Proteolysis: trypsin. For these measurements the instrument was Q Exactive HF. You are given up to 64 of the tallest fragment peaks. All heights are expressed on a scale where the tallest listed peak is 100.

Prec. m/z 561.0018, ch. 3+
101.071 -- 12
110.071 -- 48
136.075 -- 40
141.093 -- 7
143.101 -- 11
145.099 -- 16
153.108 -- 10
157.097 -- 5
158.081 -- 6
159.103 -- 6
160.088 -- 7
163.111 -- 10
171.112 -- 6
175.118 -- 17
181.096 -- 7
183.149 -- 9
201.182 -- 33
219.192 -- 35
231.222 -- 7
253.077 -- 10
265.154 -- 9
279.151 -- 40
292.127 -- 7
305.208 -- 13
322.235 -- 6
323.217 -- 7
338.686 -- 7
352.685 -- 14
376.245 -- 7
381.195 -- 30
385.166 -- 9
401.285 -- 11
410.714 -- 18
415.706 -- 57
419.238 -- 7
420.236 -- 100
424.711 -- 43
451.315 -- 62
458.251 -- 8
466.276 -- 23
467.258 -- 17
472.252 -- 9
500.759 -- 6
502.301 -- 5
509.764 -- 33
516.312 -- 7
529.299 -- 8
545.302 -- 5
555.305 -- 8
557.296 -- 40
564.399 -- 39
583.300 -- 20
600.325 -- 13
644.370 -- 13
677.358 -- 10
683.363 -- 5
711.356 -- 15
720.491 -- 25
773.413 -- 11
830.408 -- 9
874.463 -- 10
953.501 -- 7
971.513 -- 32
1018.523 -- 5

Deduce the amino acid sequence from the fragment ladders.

Precursor at m/z 561.0018 and 3+, hence neutral mass 1679.984 Da.

Stepping through the y ions from the C-terminus, beginning from water plus a proton (19.018):
y1 451.315: +432.297 = K(+304.21)
y2 564.399: +113.084 = L/I
y? 720.491: +156.092 = a gap that fits R, or G + V (order open)
From the last y ion to the intact peptide (MH+): 960.50 = an open gap

b ions, from the N-terminus, starting at a proton (1.007):
b1 420.236: +419.229 = D with the terminal +304.21
b2 557.296: +137.060 = H
b? 1018.523: +461.227 = an open gap
From the last b ion to the whole peptide (MH+, less water): 644.46 = an open gap

Across the two ladders, b 557.296 to the complement of y 720.491: 404.21 = an open gap
Across the two ladders, b 1018.523 to the complement of y 720.491: 57.02 = G
Across the two ladders, b 1018.523 to the complement of y 564.399: 99.08 = V

From these steps alone: (+304.21)-DH(404.21 Da)GVLK(+304.21). Read L as L or I.

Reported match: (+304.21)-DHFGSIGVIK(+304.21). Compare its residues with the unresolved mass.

FGSI weighs 404.206, for the gap of 404.21.
Calculated mass 1679.982 Da; observed 1679.984 Da.

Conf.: 99%
Ion assignments:
| m/z | ion |
|---|---|
| 110.071 | imm H |
| 157.097 | int(GV) |
| 171.112 | int(IG) |
| 279.151 | b2^2+ |
| 292.127 | int(FGS) |
| 352.685 | b3^2+ |
| 381.195 | b4^2+ |
| 415.706 | b5-H2O^2+ |
| 420.236 | b1 |
| 424.711 | b5^2+ |
| 451.315 | y1 |
| 472.252 | b6-H2O^2+ |
| 500.759 | b7-H2O^2+ |
| 509.764 | b7^2+ |
| 529.299 | a2 |
| 557.296 | b2 |
| 564.399 | y2 |
| 720.491 | y4 |
| 830.408 | b5-H2O |
| 1018.523 | b7 |